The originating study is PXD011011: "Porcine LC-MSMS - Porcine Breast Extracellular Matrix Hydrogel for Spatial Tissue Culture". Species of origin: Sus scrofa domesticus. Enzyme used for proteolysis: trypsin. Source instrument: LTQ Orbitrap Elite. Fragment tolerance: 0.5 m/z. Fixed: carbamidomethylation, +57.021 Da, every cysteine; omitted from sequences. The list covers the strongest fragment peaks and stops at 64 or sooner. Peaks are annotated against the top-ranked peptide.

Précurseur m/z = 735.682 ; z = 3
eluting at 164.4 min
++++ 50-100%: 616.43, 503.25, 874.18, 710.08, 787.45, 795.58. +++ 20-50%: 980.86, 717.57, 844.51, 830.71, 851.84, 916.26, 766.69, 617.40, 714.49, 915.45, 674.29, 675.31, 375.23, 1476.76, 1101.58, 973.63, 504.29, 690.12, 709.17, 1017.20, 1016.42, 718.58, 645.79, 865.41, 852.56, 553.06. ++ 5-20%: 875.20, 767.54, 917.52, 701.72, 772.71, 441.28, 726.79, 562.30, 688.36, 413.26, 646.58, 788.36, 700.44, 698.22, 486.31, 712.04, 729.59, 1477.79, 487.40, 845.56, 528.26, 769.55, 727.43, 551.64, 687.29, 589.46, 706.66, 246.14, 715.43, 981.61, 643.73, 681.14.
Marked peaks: 246.14 = y2; 375.23 = y3; 503.25 = y4; 616.43 = y5; 844.51 = y7; 973.63 = y8; 553.06 = y9^2; 645.79 = y11^2; 710.08 = y12^2; 766.69 = y13^2; 830.71 = y14^2; 874.18 = y15^2; 674.29 = b6; 787.45 = b7; 915.45 = b8; 1101.58 = b10; 551.64 = b10^2; 1476.76 = b13; 795.58 = b14^2; 851.84 = b15^2; 916.26 = b16^2; 980.86 = b17^2; 486.31 = y4-NH3; 441.28 = b4-H2O; 528.26 = b5-H2O; 504.29 = y4 isotope; 788.36 = b7 isotope; 845.56 = y7 isotope; 1477.79 = b13 isotope
Ranked matches:
  ETDISQIQGEMEDIIQEAR: 0.99
Modifications: none; Molecular formula: C90H149N25O37S; Matched intensity: 62%; Observed mass: 2204.024 Da; Cleavage: one end was not made by the enzyme; Residues the ladder does not order: E1-I4, G9-E10, A18-R19